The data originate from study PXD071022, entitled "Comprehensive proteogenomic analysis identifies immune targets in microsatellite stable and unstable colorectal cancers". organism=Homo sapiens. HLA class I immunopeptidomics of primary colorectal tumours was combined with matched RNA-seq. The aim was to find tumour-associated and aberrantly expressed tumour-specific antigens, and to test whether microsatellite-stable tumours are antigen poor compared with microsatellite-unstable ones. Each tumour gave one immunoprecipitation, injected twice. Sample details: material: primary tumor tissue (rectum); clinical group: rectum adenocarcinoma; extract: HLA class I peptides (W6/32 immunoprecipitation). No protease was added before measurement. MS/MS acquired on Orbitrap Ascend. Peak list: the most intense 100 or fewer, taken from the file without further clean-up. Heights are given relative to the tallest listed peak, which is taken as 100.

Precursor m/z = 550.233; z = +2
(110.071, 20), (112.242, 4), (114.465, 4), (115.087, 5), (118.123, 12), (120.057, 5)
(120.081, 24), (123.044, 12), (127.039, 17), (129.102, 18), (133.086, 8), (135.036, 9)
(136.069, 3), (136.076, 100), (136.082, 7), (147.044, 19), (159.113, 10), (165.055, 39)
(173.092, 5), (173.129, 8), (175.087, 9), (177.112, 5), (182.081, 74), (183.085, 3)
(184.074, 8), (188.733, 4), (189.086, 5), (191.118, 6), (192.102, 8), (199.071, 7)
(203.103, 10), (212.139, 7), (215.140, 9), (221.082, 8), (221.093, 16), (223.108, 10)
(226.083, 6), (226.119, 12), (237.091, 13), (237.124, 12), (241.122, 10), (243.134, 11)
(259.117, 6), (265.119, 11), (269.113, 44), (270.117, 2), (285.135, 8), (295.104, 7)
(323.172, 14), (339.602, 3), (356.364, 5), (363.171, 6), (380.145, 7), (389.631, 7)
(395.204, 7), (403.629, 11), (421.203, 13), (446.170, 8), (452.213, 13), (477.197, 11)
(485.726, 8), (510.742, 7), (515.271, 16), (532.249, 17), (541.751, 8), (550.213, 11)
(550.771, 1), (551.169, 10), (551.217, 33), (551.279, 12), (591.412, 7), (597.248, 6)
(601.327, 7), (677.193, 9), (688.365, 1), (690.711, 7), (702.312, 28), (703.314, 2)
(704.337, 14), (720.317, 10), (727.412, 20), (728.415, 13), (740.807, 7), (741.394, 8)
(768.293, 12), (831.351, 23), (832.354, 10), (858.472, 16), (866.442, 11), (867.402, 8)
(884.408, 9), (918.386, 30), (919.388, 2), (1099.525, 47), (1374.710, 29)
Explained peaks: 182.081 is y1; 269.113 is y2; 720.317 is y6; 265.119 is b2; 380.145 is b3; 477.197 is b4; 702.312 is b6; 831.351 is b7; 918.386 is b8; 237.124 is a2; 323.172 is PPQ internal; 452.213 is PPQE internal; 136.076 is Imm-Y; 183.085 is y1 isotope; 270.117 is y2 isotope; 703.314 is b6 isotope; 832.354 is b7 isotope; 919.388 is b8 isotope
First choice: YTDPPQESY
ID confidence: 99%
Alternative assignments: none found
Bond coverage: 6 of 8
Order not shown by the fragments: Y1-T2, P5-Q6